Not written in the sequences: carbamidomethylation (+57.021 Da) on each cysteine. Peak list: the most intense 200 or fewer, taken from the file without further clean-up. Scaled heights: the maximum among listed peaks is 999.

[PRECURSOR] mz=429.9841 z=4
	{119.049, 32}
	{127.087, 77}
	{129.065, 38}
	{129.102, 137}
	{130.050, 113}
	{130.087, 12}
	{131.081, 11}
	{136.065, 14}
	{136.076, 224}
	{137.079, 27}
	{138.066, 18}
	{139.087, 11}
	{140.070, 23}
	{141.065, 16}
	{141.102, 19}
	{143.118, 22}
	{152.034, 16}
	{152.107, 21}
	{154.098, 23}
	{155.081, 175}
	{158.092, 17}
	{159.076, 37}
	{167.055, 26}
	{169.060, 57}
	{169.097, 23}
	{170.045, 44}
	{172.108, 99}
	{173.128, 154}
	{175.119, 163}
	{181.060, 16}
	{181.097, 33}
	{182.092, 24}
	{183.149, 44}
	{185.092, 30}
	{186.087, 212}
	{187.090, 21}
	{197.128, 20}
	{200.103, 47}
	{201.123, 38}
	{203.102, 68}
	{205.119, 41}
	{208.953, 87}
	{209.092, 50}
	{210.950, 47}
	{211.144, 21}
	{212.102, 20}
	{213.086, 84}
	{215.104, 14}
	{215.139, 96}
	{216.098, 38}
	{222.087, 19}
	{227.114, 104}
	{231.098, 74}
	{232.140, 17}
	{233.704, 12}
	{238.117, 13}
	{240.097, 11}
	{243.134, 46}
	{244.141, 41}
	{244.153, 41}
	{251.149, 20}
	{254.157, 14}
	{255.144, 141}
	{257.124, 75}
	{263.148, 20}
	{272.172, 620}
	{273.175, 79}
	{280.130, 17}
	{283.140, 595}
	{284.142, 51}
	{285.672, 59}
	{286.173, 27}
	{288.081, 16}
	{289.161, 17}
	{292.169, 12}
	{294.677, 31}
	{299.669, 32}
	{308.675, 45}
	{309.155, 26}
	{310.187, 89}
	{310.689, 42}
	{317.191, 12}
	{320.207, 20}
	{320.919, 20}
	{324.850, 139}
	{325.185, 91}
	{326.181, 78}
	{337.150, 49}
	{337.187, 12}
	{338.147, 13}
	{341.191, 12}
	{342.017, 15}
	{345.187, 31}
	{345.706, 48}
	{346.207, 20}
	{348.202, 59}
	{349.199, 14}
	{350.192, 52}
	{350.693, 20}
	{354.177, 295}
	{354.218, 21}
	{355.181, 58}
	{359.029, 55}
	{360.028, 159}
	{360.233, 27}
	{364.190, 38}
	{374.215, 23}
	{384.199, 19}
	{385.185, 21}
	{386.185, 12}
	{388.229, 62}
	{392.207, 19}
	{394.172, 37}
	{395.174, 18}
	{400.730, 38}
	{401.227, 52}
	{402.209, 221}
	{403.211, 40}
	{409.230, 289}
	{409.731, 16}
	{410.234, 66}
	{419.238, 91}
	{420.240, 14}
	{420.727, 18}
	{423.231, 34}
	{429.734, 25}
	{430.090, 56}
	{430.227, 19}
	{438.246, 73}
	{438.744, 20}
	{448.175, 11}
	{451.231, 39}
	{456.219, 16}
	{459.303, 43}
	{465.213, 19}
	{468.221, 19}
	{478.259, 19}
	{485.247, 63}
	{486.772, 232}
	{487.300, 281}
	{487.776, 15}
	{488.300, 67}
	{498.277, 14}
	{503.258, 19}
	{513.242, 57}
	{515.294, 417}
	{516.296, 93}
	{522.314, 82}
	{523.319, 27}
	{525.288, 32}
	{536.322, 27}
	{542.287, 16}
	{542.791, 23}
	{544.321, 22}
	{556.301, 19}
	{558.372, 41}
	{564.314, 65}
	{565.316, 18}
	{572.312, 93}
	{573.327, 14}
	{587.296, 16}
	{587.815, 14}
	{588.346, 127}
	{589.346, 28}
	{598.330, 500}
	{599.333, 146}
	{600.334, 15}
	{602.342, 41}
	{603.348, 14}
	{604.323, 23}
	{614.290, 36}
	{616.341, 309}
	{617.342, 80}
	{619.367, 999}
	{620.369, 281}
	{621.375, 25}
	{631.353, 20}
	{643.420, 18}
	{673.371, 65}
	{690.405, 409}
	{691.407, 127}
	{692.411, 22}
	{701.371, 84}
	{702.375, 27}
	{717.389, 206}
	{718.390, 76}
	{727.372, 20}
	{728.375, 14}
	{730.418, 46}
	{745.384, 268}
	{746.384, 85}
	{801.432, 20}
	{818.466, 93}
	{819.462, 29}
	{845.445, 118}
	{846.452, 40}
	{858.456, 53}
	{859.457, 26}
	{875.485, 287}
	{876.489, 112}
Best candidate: SRTGLTEPGQAPLHPR [0.99]
Modified residues: none | Theoretical neutral mass: 1715.9067 Da | Share of listed intensity explained: 74% | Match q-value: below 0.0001 | Protein match: Treble clef zinc finger domain-containing protein (LtaPh_1803400, A0A640KEX0) | Species: Leishmania tarentolae | Observed mass: 1715.907 Da | Order taken from the database: S1-R2
Matched peaks: y(5) (619.367); y(2) (272.172); int(PGQ) (283.140); b(6)-H2O (598.330); b(5) (515.294); y(6) (690.405); b(6) (616.341); int(PGQA) (354.177); y(3) (409.230); y(8) (875.485); a(5) (487.300); y(5) iso1 (620.369); b(7) (745.384); y(9) 2+ (486.772); b(4) (402.209); int(GQ) (186.087); a(7) (717.389); int(PG) (155.081); y(1) (175.119); b(6)-H2O iso1 (599.333); y(2)-NH3 (255.144); y(9) 3+ (324.850); y(6) iso1 (691.407); a(6) (588.346); y(8) iso1 (876.489); b(2)-NH3 (227.114); int(QA-CO) (172.108); int(LT) (215.139); b(5) iso1 (516.296); y(7) (818.466); int(APLH) (419.238); y(9) 3+ iso1 (325.185); y(5) 2+ (310.187); b(7) iso1 (746.384); int(TE-H2O) (213.086); y(4) (522.314); b(6) iso1 (617.342); y(2) iso1 (273.175); int(PG-CO) (127.087); a(7) iso1 (718.390); int(GQA) (257.124); int(TE) (231.098); y(8) 2+ (438.246); int(TE-CO) (203.102); a(5) iso1 (488.300); y(3) iso1 (410.234); int(PGQAPL) (564.314); y(6)-NH3 (673.371); int(PLH) (348.202); int(PGQA) iso1 (355.181); y(8)-NH3 (858.456); int(PGQ) iso1 (284.142); y(6) 2+ (345.706); int(QA) (200.103); b(6) 2+ (308.675); int(PL-CO) (183.149); y(5) 2+ iso1 (310.689); b(2) (244.141); y(3) 2+ (205.119); y(5)-NH3 (602.342); b(4) iso1 (403.211); int(PGQAP) (451.231); b(7)-H2O 2+ (364.190); int(TG) (159.076); b(6)-H2O 2+ (299.669); b(3) (345.187); a(6) iso1 (589.346); y(4) iso1 (523.319); y(8)-NH3 iso1 (859.457); y(5) iso2 (621.375); int(AP) (169.097); a(4) (374.215); y(6) iso2 (692.411); b(4)-NH3 (385.185); int(GQ) iso1 (187.090); int(PL) (211.144); int(LH) (251.149); y(7)-NH3 (801.432); y(6) 2+ iso1 (346.207); b(7)-H2O (727.372); y(8) 2+ iso1 (438.744); int(LT-H2O) (197.128); int(AP-CO) (141.102); b(4)-H2O (384.199); y(3)-NH3 (392.207); y(9)-NH3 2+ (478.259); int(PGQAPL) iso1 (565.316); y(1)-NH3 (158.092); int(TG-H2O) (141.065); y(10)-H2O 2+ (542.287); b(6)-H2O iso2 (600.334); y(5)-NH3 iso1 (603.348); int(APLH) iso1 (420.240); b(7)-H2O iso1 (728.375); a(3) (317.191); int(TG-CO) (131.081)
Likely interfering peptide: IETVDGDVVKGR (3+, m/z 429.90): y(2) (232.140); b(2) (243.134); y(3) (360.233); y(4) (459.303); y(5) (558.372); y(7) (730.418); y(8) (845.445)

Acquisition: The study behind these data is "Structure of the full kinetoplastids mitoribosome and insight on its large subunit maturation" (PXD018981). The study covers Leishmania tarentolae and Trypanosoma cruzi cruzi. Proteolysis was carried out with trypsin. Measured on Q Exactive.